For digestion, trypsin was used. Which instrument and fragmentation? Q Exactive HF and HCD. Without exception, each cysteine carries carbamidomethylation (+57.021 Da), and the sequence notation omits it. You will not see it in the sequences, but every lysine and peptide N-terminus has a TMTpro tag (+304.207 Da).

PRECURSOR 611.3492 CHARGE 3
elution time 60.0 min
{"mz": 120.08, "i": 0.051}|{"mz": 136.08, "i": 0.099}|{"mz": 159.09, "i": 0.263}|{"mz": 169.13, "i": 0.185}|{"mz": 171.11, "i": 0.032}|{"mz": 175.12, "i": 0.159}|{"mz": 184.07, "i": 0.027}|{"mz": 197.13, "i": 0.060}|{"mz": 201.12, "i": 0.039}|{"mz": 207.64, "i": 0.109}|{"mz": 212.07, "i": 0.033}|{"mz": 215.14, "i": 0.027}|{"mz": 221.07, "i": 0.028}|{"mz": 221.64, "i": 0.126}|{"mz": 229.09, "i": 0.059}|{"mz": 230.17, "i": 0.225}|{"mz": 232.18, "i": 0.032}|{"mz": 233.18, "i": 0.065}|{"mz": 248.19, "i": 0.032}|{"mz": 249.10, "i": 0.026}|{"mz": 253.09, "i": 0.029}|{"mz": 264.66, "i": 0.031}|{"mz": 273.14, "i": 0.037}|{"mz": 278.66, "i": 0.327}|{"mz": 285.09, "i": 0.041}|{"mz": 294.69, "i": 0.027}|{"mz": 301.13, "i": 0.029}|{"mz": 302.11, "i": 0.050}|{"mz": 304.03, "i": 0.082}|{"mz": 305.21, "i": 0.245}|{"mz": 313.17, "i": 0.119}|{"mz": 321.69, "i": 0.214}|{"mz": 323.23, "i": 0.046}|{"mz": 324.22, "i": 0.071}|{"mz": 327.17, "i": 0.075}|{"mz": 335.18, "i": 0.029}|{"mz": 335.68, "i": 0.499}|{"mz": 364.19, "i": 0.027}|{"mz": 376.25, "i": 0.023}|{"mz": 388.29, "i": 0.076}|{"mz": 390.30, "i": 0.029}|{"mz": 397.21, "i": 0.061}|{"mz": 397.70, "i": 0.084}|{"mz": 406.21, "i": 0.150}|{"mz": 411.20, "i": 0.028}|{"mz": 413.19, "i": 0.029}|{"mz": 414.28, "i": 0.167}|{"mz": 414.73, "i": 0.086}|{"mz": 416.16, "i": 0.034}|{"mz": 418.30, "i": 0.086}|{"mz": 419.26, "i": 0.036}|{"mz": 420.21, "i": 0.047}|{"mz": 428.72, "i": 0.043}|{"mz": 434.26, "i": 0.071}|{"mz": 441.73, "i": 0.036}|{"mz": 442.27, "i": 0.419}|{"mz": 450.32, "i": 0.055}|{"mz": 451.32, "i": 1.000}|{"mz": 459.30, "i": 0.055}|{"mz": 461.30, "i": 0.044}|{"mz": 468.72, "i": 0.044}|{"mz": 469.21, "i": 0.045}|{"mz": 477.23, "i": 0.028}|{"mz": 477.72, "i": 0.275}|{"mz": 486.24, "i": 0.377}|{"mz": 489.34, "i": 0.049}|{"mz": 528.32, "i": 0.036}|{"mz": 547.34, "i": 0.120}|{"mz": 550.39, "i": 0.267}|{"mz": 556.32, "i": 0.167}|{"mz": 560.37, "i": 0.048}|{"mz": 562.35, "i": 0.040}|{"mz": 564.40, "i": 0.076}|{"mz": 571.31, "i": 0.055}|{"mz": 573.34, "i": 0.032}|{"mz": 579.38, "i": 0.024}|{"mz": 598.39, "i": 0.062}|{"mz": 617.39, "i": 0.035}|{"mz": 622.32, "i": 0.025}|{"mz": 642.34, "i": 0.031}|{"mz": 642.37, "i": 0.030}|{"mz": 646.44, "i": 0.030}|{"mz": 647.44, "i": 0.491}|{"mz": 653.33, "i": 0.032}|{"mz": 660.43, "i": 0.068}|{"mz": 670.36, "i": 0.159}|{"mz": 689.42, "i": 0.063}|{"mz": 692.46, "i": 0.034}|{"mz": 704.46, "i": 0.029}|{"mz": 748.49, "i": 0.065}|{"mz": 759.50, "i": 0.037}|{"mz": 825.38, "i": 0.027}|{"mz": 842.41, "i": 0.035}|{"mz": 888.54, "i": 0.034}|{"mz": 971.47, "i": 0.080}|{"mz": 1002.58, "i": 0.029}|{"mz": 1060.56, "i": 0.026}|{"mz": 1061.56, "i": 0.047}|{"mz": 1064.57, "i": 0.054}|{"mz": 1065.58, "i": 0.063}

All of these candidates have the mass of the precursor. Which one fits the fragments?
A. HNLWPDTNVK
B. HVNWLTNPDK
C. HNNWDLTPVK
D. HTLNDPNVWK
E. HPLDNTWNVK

Option C.

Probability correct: 0.99
Fragment assignments:
W immonium 159.09
int PV-CO 169.13
int PV 197.13
int LT 215.14
b1++ 221.64
int NN 229.09
int NW-CO 273.14
b2++ 278.66
int NW 301.13
int WD 302.11
cleaved tag 305.21
y3++ 324.22
b3-NH3++ 327.17
b3++ 335.68
a1 414.28
int NWD 416.16
b4-NH3++ 420.21
b4++ 428.72
b1 442.27
y1 451.32
b5-H2O++ 477.23
b5-NH3++ 477.72
b5++ 486.24
a2 528.32
y2 550.39
b2 556.32
a3 642.37
y3 647.44
b3-NH3 653.33
b3 670.36
y4 748.49
b5 971.47